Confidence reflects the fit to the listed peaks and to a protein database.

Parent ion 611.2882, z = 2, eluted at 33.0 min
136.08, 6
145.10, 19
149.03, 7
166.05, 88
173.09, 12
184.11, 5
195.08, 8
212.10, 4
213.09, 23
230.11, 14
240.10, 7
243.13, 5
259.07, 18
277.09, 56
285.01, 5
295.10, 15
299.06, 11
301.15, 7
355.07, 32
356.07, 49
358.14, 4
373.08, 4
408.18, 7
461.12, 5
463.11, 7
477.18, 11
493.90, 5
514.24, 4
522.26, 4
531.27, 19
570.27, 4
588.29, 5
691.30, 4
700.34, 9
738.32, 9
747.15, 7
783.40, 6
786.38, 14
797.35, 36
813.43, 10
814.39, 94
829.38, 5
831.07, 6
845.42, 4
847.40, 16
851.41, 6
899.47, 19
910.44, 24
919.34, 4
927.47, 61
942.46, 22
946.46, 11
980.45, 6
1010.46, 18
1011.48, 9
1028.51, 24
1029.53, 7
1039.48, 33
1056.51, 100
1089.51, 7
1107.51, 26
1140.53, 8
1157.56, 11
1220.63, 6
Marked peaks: [(166.05, "y1 +M(+15.99)"), (295.10, "y2 +E"), (408.18, "y3 +L"), (691.30, "y6 +GPE"), (847.40, "y7 +R"), (1010.46, "y8 +Y"), (1107.51, "y9 +P"), (212.10, "b2 +NP"), (531.27, "b4 +YR"), (588.29, "b5 +G"), (814.39, "b7 +PE"), (927.47, "b8 +L"), (1056.51, "b9 +E"), (277.09, "y2-H2O"), (783.40, "y7-CH4SO"), (829.38, "y7-H2O"), (946.46, "y8-CH4SO"), (1089.51, "y9-H2O"), (195.08, "b2-NH3"), (358.14, "b3-NH3"), (514.24, "b4-NH3"), (797.35, "b7-NH3"), (910.44, "b8-NH3"), (1039.48, "b9-NH3"), (184.11, "a2"), (899.47, "a8"), (1028.51, "a9"), (243.13, "int EL"), (700.34, "int PYRGPE"), (136.08, "Imm-Y")]
Candidate peptides:
1. NPYRGPELEM(+15.99), probability 0.99
Elemental formula: C52H80N14O18S | Calculated monoisotopic mass: 1220.5496 Da | Error: +10.0 ppm | Share of listed intensity explained: 66% | Cleavages seen: 8 of 9 | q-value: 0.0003 | Protein: PAS domain-containing serine/threonine-protein kinase (PASK, Q96RG2) | Precursor neutral mass: 1220.562 Da | Residues the ladder does not order: P6-E7

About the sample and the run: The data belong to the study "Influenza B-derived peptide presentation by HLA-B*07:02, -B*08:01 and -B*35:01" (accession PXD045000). The biological material was derived from Homo sapiens. The sample: strain: C1R.B*35:01; material: B-lymphoblastoid cells; genotype: transfected with HLA-B*35:01; treatment: uninfected; extract: HLA class I peptides immunopurified with W6/32 antibody; fraction: pool 8. Enzyme: none (no digestion step). The data come from Q Exactive.